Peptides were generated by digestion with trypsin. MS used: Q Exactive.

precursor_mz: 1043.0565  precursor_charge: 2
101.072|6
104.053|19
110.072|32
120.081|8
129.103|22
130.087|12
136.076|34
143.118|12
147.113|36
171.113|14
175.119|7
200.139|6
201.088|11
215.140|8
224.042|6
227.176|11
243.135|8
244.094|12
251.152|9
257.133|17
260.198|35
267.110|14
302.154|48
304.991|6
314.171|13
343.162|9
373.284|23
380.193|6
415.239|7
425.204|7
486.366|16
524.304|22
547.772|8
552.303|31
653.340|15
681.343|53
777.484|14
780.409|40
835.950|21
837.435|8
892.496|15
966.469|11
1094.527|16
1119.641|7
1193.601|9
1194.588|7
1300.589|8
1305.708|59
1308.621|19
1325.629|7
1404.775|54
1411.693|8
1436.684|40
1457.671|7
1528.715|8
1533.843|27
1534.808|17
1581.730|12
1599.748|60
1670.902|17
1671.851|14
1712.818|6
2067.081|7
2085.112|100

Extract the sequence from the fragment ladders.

Neutral precursor mass: 2084.098 Da, from m/z 1043.0565 at charge 2+.

With water plus a proton (19.018) as the starting point, the y ladder from the C-terminus reads:
y1 147.113: +128.095 = K
y2 260.198: +113.085 = L/I
y3 373.284: +113.086 = L/I
y4 486.366: +113.082 = L/I
y6 777.484: +291.118 = possibly Q + Y
y 1119.641: +342.157 = a stretch of undetermined residues
y 1305.708: +186.067 = possibly W, or A + D, or E + G
y 1404.775: +99.067 = V
Intact peptide (MH+) less the final y ion: 680.33 = a stretch of undetermined residues

Take a proton (1.007) as the start and read the b series from the N-terminus:
b2 171.113: +170.106 = possibly A + V, or G + L/I
b3 302.154: +131.041 = M
b4 415.239: +113.085 = L/I
b5 552.303: +137.064 = H
b6 681.343: +129.040 = E
b7 780.409: +99.066 = V
b8 837.435: +57.026 = G
b9 966.469: +129.034 = E
b10 1094.527: +128.058 = Q
b11 1193.601: +99.074 = V
b12 1308.621: +115.020 = D
b13 1436.684: +128.063 = Q
b14 1599.748: +163.064 = Y
b15 1712.818: +113.070 = L/I
MH+ - H2O - last b ion: 354.28 = a stretch of undetermined residues

Together the steps give [170.106 Da]MLHEVGEQVDQYLLLK, with each open stretch written as its mass. Leu and Ile weigh the same, so both are written L.

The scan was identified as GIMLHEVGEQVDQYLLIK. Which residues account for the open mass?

Gap 170.106 -> GI (170.106)
Whole peptide: calculated 2084.098 Da, measured 2084.098.

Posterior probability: 99%
Fragment matches: y(1)+ 147.11; y(2)+ 260.20; y(3)+ 373.28; y(4)+ 486.37; y(6)+ 777.48; y(9)+ 1119.64; y(11)+ 1305.71; y(12)+ 1404.78; y(13)+ 1533.84; y(14)+ 1670.90; y(14)++ 835.95; y(15)++ 892.50; b(2)+ 171.11; b(3)+ 302.15; b(4)+ 415.24; b(5)+ 552.30; b(6)+ 681.34; b(7)+ 780.41; b(8)+ 837.44; b(9)+ 966.47; b(10)+ 1094.53; b(10)++ 547.77; b(11)+ 1193.60; b(12)+ 1308.62; b(13)+ 1436.68; b(14)+ 1599.75; b(15)+ 1712.82; y(1)-H2O+ 129.10; y(1)-NH3+ 130.09; b(14)-H2O+ 1581.73; a(2)+ 143.12; a(5)+ 524.30; prec+ 2085.11; int LL 227.18; int DQ 244.09; int LH 251.15; int HE 267.11; int QVD 343.16; int LHE 380.19; imm(Q) 101.07; imm(M) 104.05; imm(H) 110.07; imm(Y) 136.08